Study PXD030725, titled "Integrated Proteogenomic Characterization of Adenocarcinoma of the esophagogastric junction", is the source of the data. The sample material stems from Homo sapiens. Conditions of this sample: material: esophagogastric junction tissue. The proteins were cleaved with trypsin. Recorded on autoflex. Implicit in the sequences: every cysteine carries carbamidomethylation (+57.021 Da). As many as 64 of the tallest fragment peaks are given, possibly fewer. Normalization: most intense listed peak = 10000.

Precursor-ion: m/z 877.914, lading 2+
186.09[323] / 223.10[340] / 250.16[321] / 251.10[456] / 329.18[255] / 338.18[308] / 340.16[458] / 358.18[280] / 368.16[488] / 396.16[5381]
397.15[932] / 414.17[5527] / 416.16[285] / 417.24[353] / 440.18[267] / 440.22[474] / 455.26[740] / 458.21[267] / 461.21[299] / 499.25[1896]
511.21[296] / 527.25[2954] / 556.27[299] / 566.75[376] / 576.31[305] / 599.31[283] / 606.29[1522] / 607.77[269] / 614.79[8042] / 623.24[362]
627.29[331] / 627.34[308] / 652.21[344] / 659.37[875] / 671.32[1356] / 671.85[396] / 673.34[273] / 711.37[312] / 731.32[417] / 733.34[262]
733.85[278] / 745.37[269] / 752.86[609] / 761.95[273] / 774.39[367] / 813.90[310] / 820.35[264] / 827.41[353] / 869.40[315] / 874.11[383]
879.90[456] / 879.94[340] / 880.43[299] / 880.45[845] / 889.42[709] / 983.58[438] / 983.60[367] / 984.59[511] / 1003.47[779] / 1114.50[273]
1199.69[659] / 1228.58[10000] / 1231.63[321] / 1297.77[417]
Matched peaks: [(417.24, "y3 +ELR"), (659.37, "y5 +EL"), (774.39, "y6 +D"), (889.42, "y7 +D"), (1003.47, "y8 +N"), (1228.58, "y10 +PQ"), (614.79, "y10^2"), (671.32, "y11^2 +I"), (752.86, "y12^2 +Y"), (251.10, "b2 +YS"), (414.17, "b3 +Y"), (527.25, "b4 +I"), (1114.50, "y9-17"), (396.16, "b3-18"), (606.29, "b5-18"), (499.25, "a4"), (869.40, "precursor-17^2"), (340.16, "int(PQN)")]
ID: YSYIPQNDDELELR
Probability correct: 99%
Other possibilities: none in contention
Modifications: none
Elemental formula: C77H115N19O28
Monoisotopic mass: 1753.8159 Da
Share of listed intensity explained: 71%
Bond coverage: 8 of 13
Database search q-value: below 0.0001
Protein's organism: Homo sapiens
Residues whose order the peaks leave open: Y1-S2, P5-Q6, E10-L11, E12-R14